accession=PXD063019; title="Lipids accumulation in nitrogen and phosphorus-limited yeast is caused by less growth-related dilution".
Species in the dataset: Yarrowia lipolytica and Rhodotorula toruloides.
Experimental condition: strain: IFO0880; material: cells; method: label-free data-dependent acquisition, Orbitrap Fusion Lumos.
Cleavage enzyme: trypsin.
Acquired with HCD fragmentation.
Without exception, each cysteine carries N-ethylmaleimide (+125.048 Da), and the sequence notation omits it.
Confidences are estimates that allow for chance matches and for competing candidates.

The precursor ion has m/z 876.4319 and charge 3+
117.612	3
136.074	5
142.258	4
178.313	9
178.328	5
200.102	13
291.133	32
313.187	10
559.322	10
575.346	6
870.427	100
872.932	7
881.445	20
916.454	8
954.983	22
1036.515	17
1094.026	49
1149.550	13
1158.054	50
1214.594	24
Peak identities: y5 at 559.322 | y8 +NQD at 916.454 | y16++ at 881.445 | y17++ +F at 954.983 | y18++ +Y at 1036.515 | y19++ +D at 1094.026 | y20++ +Q at 1158.054 | y21++ +I at 1214.594 | b2 +QA at 200.102 | b3 +I at 313.187 | y16-NH3++ at 872.932 | y20-NH3++ at 1149.550 | prec-H2O+++ at 870.427 | immonium Y at 136.074
Plausible peptides:
  QAIQDYFGRPLSFTSNQDEAIAR (confidence 0.90)
Modifications: none; Chemical formula: C115H175N33O38; Calculated mass: 2626.2776 Da; Error: -1.4 ppm; Matched intensity: 85%; Bond coverage: 8 of 22; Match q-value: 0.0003; Measured neutral mass: 2626.274 Da; Order taken from the database: Q1-A2, G8-S15, N16-D18, E19-R23